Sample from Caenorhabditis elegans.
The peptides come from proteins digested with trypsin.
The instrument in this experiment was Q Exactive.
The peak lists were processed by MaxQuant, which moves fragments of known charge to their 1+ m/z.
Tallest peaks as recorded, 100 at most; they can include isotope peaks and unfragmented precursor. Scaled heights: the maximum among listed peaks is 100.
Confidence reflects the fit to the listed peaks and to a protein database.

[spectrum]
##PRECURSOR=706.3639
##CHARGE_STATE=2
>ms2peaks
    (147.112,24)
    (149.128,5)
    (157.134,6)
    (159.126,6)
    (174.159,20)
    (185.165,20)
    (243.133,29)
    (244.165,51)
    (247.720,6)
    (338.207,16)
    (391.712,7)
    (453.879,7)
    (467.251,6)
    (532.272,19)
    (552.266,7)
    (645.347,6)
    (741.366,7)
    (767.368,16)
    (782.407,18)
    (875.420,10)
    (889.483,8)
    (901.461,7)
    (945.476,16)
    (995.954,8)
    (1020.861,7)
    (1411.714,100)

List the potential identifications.
(pyro)-QLLEYHISSNPK - 99%

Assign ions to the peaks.
147.112 -> y1, 243.133 -> LE internal, 244.165 -> y2, 338.207 -> b3, 391.712 -> y7 2+, 467.251 -> b4, 532.272 -> y5, 645.347 -> y6, 767.368 -> b6, 782.407 -> y7, 945.476 -> y8, 1411.714 -> prec

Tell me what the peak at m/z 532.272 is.
You are looking at y5 at m/z 532.272, which corresponds to the last 5 residues (SSNPK), charge 1+.

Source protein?
EGF domain-specific O-linked N-acetylglucosamine transferase (CELE_H12D21.10, Q9XTX0), residues 28 to 39.

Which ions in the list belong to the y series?
y1, y2, y5, y6, y7 and y8.